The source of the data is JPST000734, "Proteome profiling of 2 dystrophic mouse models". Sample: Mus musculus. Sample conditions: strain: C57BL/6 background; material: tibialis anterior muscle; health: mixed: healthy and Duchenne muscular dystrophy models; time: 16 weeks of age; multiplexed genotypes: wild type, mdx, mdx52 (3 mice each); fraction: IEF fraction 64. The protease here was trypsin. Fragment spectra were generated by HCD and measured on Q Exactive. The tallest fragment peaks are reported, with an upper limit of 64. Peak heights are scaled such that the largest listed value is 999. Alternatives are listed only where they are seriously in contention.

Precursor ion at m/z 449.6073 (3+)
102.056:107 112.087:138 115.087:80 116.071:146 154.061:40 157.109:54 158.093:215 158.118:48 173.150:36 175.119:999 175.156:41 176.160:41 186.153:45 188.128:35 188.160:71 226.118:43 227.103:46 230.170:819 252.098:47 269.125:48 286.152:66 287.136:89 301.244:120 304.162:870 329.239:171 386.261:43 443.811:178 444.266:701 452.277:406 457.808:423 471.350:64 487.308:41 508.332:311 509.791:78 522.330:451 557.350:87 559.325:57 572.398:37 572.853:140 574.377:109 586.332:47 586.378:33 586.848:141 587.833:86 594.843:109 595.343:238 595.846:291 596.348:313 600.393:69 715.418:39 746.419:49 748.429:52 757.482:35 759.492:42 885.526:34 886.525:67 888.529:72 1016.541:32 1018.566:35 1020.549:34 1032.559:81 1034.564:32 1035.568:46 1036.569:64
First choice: [TMT6plex]-VDLK[TMT6plex]EER, firm
Elemental formula: C53[13C]8H105N13[15N]2O18
Mass error: +2.2 ppm
Intensity explained: 66%
Bond coverage: 6 of 6
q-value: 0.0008
Protein match: Cardiomyopathy-associated protein 5 (Cmya5, Q70KF4)
Location: 2438-2444
Species: Mus musculus
Neutral mass: 1345.800 Da
Order taken from the database: none
Labelled peaks: 175.119 y_1, 304.162 y_2, 230.170 intact tag, 444.266 b_2, 522.330 b_5^2, 457.808 b_4^2, 452.277 y_5^2, 158.093 y_1-NH3, 329.239 b_1, 586.848 b_6^2, 112.087 imm(R-NH3), 301.244 a_1, 102.056 imm(E), 287.136 y_2-NH3, 557.350 b_3, 509.791 y_6^2, 600.393 LK[TMT6plex]E internal, 886.525 y_5-NH3, 286.152 y_2-H2O, 471.350 LK[TMT6plex] internal, 157.109 y_1-H2O, 487.308 K[TMT6plex]E internal, 715.418 DLK[TMT6plex]E internal, 1018.566 y_6, 586.378 DLK[TMT6plex] internal